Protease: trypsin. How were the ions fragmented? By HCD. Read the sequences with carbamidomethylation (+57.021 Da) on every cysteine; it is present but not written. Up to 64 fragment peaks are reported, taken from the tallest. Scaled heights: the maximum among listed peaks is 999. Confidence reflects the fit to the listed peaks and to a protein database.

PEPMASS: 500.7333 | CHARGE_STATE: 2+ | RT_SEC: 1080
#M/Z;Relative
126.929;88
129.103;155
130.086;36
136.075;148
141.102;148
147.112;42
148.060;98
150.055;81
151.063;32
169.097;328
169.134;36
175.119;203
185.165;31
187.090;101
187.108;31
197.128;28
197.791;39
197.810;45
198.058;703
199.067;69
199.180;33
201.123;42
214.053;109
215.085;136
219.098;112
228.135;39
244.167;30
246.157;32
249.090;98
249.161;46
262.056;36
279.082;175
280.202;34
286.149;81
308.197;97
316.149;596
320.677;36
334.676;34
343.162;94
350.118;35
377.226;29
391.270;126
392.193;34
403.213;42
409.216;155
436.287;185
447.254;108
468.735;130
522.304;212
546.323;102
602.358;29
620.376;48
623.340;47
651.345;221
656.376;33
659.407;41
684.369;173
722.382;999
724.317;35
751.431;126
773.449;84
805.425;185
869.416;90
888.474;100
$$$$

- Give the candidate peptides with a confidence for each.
  MM[Oxidation]AEIYAR [strong]

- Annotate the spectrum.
  imm. Y 136.075
y1 175.119
b2-CH4SO 215.085
y2 246.157
b2 279.082
b3 350.118
y3-NH3 392.193
y3 409.216
parent-CH4SO++ 468.735
y4 522.304
y5 651.345
y6 722.382
y7-CH4SO 805.425
y7 869.416